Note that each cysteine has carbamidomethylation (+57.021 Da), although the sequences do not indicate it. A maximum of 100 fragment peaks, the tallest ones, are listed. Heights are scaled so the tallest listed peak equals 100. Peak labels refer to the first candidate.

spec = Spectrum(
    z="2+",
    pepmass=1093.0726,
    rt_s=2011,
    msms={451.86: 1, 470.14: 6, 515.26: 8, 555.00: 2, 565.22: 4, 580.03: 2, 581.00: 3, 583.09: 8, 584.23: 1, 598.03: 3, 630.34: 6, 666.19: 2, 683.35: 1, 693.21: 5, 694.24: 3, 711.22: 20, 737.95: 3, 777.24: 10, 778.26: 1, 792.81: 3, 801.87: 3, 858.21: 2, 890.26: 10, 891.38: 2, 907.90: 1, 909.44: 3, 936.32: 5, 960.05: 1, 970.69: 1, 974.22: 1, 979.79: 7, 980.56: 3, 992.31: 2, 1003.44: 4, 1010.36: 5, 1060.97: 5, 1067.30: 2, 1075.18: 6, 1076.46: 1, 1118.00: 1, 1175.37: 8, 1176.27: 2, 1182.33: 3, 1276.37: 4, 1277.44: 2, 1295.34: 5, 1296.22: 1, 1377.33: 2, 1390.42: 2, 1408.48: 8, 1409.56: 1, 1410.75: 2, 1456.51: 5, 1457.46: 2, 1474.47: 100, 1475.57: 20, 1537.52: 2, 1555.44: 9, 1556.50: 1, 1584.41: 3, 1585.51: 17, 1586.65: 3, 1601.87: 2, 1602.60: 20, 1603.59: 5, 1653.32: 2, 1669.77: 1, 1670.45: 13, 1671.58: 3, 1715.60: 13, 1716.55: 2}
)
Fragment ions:
m/z 515.26: y_4
m/z 777.24: y_6 +M(ox)D
m/z 890.26: y_7 +I
m/z 1003.44: y_8 +I
m/z 1175.37: y_10 +GD
m/z 1276.37: y_11 +T
m/z 1474.47: y_13 +PT
m/z 1602.60: y_14 +Q
m/z 801.87: y_14(2+)
m/z 1715.60: y_15 +I
m/z 858.21: y_15(2+)
m/z 936.32: y_17(2+) +GV
m/z 979.79: y_18(2+) +S
m/z 470.14: b_5
m/z 583.09: b_6 +I
m/z 711.22: b_7 +Q
m/z 909.44: b_9 +PT
m/z 1010.36: b_10 +T
m/z 1182.33: b_12 +GD
m/z 1295.34: b_13 +I
m/z 1408.48: b_14 +I
m/z 1555.44: b_15 +M(ox)
m/z 1670.45: b_16 +D
m/z 1456.51: y_13-18
m/z 1584.41: y_14-18
m/z 1585.51: y_14-17
m/z 565.22: b_6-18
m/z 693.21: b_7-18
m/z 992.31: b_10-18
m/z 1537.52: b_15-18
m/z 584.23: b_6 13C
m/z 778.26: y_6 13C
m/z 1176.27: y_10 13C
m/z 1296.22: b_13 13C
m/z 1409.56: b_14 13C
m/z 1475.57: y_13 13C
m/z 1556.50: b_15 13C
m/z 1586.65: y_14-17 13C
m/z 1603.59: y_14 13C
m/z 1671.58: b_16 13C
m/z 1716.55: y_15 13C
Likeliest peptide: ILSGVIQPTTGDIIM(ox)DPNER, very strong, 99%
Modified residues: oxidation on M15 | Elemental formula: C93H157N25O33S | Mass error: +9.6 ppm | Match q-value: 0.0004 | Protein match: ATPase subunit of ABC transporter with duplicated ATPase domains (C8U37_1239, A0A2T5IBQ4) | Species: Trichococcus patagoniensis | Order not fixed by the main ion series: G4-V5, P8-T9, G11-D12, P17-R20

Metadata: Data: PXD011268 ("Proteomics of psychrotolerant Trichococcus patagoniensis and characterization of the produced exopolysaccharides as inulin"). The biological source of the sample is Trichococcus patagoniensis. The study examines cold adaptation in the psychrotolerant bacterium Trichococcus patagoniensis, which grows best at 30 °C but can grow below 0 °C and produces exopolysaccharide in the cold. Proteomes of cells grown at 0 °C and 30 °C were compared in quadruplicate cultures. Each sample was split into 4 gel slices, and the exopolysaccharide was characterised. Conditions of this sample: strain: DSM 18806T; material: cells; treatment: growth at 0 °C; extract: French press lysate, in-gel tryptic digest; fraction: gel slice b. Proteolysis was carried out with trypsin. Fragment spectra were generated by CID and measured on LTQ Orbitrap. The fragment scans are low resolution (about ±0.5 m/z).